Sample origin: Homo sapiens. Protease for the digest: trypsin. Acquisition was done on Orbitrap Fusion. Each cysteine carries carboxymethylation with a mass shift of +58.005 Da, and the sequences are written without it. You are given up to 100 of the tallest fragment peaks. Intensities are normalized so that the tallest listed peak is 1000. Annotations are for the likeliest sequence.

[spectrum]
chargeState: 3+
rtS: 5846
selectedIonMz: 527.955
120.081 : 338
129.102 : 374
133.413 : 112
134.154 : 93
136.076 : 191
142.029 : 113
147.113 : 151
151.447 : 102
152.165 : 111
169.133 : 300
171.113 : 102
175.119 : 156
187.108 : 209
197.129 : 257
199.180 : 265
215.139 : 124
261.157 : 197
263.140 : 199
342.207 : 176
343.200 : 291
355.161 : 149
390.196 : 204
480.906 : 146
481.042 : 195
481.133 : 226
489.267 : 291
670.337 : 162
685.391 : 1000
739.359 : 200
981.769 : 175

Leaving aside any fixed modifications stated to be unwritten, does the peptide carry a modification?
None to report.

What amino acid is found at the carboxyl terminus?
Lysine (K)

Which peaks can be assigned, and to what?
y1 147.113, y2 261.157, y3 390.196, y4 489.267, y6 685.391, y6++ 343.200, b3 342.207, b6 670.337, y1-H2O 129.102, a2 199.180, internal-PV-CO 169.133, internal-PV 197.129

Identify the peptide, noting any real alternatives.
ILDVNDNIPVVENK, high

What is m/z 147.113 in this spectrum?
The identity of the m/z 147.113 peak is y1: the last residue (K), charge 1+.

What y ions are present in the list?
y1, y2, y3, y4 and y6.

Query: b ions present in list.
b3 and b6.

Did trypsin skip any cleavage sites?
No, none.